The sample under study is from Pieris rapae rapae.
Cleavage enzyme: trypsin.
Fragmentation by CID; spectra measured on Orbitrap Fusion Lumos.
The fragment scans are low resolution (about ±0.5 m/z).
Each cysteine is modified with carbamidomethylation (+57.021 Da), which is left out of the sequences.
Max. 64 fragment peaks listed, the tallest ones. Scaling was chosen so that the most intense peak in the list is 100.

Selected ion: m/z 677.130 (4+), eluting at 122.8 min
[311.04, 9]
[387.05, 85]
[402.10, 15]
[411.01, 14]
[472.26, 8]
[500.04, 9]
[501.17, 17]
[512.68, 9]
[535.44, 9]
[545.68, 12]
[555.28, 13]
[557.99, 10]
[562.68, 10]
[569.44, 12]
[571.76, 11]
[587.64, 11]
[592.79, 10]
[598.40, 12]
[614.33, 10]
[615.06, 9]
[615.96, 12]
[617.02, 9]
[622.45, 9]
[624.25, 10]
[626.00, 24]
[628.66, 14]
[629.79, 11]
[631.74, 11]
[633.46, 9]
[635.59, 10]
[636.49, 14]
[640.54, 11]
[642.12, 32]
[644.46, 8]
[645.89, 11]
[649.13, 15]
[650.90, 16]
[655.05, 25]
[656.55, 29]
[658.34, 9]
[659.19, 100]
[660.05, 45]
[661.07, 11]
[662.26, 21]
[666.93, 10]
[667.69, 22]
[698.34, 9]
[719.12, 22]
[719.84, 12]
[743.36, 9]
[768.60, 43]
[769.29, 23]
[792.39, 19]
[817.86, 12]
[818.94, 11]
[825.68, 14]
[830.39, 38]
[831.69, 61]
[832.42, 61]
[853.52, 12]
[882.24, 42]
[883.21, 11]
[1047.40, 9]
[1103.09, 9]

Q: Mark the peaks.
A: y4+ 402.10, y5+ 501.17, b10++ 562.68, b11++ 598.40, y6+ 614.33, y12++ 635.59, b12++ 662.26, y7+ 743.36, b14++ 768.60, b15++ or y16-H2O++ 817.86, y8+ 830.39, y23+++ 831.69, b16++ 882.24, b20++ 1103.09

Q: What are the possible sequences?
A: IVPRDDLDEAAQLVVQLSEIVALAK - 0.99